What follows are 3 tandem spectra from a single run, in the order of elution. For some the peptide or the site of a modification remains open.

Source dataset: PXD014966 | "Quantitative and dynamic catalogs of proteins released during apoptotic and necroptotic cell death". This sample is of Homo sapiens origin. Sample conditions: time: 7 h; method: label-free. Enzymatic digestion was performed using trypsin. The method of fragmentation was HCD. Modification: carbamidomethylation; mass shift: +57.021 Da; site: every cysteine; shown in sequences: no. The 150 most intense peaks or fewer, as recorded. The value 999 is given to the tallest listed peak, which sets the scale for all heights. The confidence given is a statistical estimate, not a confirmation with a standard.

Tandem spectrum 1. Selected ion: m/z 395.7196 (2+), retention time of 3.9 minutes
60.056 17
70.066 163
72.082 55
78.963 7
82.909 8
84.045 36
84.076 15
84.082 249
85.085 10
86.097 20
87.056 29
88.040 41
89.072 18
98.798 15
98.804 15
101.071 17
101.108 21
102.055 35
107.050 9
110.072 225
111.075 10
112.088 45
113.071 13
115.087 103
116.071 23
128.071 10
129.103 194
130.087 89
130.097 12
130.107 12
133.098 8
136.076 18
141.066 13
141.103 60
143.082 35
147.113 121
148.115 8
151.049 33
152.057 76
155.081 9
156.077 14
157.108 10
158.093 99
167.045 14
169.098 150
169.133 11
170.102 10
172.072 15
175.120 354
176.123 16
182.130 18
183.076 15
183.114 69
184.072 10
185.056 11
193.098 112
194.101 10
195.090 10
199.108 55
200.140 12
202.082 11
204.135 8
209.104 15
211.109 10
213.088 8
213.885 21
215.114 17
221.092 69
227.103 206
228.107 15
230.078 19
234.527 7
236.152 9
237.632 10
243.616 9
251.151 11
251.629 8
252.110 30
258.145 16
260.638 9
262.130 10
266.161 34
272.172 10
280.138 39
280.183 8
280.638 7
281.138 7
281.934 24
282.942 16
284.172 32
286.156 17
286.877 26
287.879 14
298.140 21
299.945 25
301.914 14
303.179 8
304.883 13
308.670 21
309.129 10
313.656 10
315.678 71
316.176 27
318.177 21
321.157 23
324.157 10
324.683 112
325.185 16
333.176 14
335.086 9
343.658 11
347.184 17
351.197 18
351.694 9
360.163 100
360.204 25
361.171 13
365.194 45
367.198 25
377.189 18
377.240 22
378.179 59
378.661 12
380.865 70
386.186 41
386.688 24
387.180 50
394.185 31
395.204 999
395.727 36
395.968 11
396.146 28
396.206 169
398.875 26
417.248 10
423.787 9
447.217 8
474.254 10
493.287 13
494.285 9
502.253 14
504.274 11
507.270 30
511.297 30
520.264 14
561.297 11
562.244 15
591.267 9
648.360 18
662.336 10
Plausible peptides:
1. AAHNIHK (likely)
Measured neutral mass: 789.425 Da
Identified fragments: 147.11 [y1+]; 284.17 [y2+]; 511.30 [y4+]; 648.36 [y5+]; 324.68 [y5++]; 360.20 [y6++]; 143.08 [b2+]; 280.14 [b3+]; 507.27 [b5+]; 129.10 [y1-H2O+]; 130.09 [y1-NH3+]; 266.16 [y2-H2O+]; 493.29 [y4-H2O+]; 351.69 [y6-NH3++]; 262.13 [b3-H2O+]; 115.09 [a2+]; 84.08 [immonium K-NH3]; 86.10 [immonium L/I]; 87.06 [immonium N]; 101.11 [immonium K]; 110.07 [immonium H]; 85.09 [immonium K-NH3 13C]; 111.08 [immonium H 13C]; 130.11 [y1-H2O+ 13C]; 148.12 [y1+ 13C]; 325.19 [y5++ 13C]; 494.29 [y4-H2O+ 13C]

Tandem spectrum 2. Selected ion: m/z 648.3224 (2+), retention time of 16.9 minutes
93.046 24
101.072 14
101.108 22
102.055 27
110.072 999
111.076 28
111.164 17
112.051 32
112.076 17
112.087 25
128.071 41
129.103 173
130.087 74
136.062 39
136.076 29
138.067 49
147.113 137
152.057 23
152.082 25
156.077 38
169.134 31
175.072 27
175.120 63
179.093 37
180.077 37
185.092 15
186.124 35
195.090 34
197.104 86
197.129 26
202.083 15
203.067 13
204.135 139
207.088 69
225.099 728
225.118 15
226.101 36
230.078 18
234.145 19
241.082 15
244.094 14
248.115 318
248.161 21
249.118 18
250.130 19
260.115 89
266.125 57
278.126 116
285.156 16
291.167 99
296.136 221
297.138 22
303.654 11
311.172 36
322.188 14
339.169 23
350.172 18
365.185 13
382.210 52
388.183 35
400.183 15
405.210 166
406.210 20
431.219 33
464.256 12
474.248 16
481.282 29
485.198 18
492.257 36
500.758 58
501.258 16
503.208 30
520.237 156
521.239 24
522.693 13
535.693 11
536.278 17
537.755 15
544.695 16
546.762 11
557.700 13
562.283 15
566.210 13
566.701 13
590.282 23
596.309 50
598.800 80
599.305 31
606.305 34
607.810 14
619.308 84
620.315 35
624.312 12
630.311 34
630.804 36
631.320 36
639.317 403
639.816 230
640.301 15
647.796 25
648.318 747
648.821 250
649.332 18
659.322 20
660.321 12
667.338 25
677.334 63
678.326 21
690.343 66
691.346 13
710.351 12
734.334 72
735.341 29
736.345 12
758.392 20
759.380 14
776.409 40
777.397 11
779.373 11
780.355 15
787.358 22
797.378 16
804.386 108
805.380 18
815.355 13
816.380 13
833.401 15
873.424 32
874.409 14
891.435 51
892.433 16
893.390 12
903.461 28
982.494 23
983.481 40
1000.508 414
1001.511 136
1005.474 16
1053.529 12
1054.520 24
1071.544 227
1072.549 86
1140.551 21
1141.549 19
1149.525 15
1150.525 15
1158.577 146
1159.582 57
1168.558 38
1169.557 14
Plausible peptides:
1. HSAPVNAVDNSGK (near certain)
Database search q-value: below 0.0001
Measured neutral mass: 1294.630 Da
Identified fragments: 147.11 [y1+]; 204.14 [y2+]; 291.17 [y3+]; 405.21 [y4+]; 520.24 [y5+]; 619.31 [y6+]; 690.34 [y7+]; 804.39 [y8+]; 903.46 [y9+]; 1000.51 [y10+]; 500.76 [y10++]; 1071.54 [y11+]; 536.28 [y11++]; 1158.58 [y12+]; 225.10 [b2+]; 296.14 [b3+]; 492.26 [b5+]; 606.31 [b6+]; 303.65 [b6++]; 677.33 [b7+]; 339.17 [b7++]; 776.41 [b8+]; 891.44 [b9+]; 1005.47 [b10+]; 546.76 [b11++]; 1149.53 [b12+]; 129.10 [y1-H2O+]; 130.09 [y1-NH3+]; 186.12 [y2-H2O+]; 388.18 [y4-NH3+]; 503.21 [y5-NH3+]; 787.36 [y8-NH3+]; 982.49 [y10-H2O+]; 983.48 [y10-NH3+]; 1053.53 [y11-H2O+]; 1054.52 [y11-NH3+]; 207.09 [b2-H2O+]; 278.13 [b3-H2O+]; 474.25 [b5-H2O+]; 659.32 [b7-H2O+]; 758.39 [b8-H2O+]; 759.38 [b8-NH3+]; 873.42 [b9-H2O+]; 874.41 [b9-NH3+]; 537.76 [b11-H2O++]; 197.10 [a2+]; 639.32 [precursor-H2O++]; 648.32 [precursor++]; 169.13 [PV-CO internal]; 197.13 [PV internal]; 202.08 [NS internal]; 230.08 [DN internal]; 285.16 [VNA internal]; 311.17 [PVN internal]; 382.21 [APVN internal]; 400.18 [NAVD internal]; 596.31 [PVNAVD internal]; 101.11 [immonium K]; 110.07 [immonium H]; 111.08 [immonium H 13C]; 226.10 [b2+ 13C]; 297.14 [b3+ 13C]; 406.21 [y4+ 13C]; 501.26 [y10++ 13C]; 521.24 [y5+ 13C]; 620.32 [y6+ 13C]; 639.82 [precursor-H2O++ 13C]; 648.82 [precursor++ 13C]; 660.32 [b7-H2O+ 13C]; 691.35 [y7+ 13C]; 892.43 [b9+ 13C]; 1001.51 [y10+ 13C]; 1072.55 [y11+ 13C]; 1150.53 [b12+ 13C]; 1159.58 [y12+ 13C]

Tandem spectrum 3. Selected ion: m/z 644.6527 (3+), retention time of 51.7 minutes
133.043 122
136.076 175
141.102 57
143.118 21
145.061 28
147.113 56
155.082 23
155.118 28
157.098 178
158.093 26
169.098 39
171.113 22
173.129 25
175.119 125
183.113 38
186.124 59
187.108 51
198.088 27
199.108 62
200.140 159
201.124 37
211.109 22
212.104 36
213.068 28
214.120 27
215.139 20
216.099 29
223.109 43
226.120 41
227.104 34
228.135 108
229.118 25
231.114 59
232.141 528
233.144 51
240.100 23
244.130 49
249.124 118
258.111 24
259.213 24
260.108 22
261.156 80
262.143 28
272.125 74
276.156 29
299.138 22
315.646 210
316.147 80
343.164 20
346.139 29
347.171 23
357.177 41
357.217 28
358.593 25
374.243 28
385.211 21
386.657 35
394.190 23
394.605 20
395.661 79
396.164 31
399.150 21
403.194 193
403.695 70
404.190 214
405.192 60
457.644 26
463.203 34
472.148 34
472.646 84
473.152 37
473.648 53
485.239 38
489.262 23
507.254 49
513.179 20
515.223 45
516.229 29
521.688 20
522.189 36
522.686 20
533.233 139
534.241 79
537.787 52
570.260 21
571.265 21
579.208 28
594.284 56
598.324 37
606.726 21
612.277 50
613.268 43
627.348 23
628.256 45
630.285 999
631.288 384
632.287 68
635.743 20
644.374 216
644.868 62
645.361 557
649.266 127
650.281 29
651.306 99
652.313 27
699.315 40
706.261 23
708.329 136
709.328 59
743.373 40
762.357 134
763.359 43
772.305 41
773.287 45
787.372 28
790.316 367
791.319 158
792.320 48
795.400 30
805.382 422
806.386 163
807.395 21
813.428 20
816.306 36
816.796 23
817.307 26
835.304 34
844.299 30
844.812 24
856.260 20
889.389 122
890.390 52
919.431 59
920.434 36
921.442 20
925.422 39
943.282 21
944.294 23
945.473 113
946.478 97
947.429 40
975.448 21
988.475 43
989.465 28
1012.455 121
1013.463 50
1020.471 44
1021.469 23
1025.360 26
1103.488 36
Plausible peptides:
1. NLEQLGGTVTNPGGSGTSSR (near certain)
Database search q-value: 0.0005
Measured neutral mass: 1930.936 Da
Identified fragments: 175.12 [y1+]; 507.25 [y5+]; 594.28 [y6+]; 651.31 [y7+]; 708.33 [y8+]; 805.38 [y9+]; 403.19 [y9++]; 919.43 [y10+]; 1020.47 [y11+]; 228.14 [b2+]; 357.18 [b3+]; 485.24 [b4+]; 598.32 [b5+]; 158.09 [y1-NH3+]; 787.37 [y9-H2O+]; 394.19 [y9-H2O++]; 211.11 [b2-NH3+]; 795.40 [b8-H2O+]; 200.14 [a2+]; 198.09 [GGT-H2O internal]; 212.10 [PGG internal]; 216.10 [GGT internal]; 299.14 [PGGS internal]; 403.70 [y9++ 13C]; 652.31 [y7+ 13C]; 709.33 [y8+ 13C]; 806.39 [y9+ 13C]; 807.40 [y9+ 13C2]; 920.43 [y10+ 13C]; 921.44 [y10+ 13C2]; 1021.47 [y11+ 13C]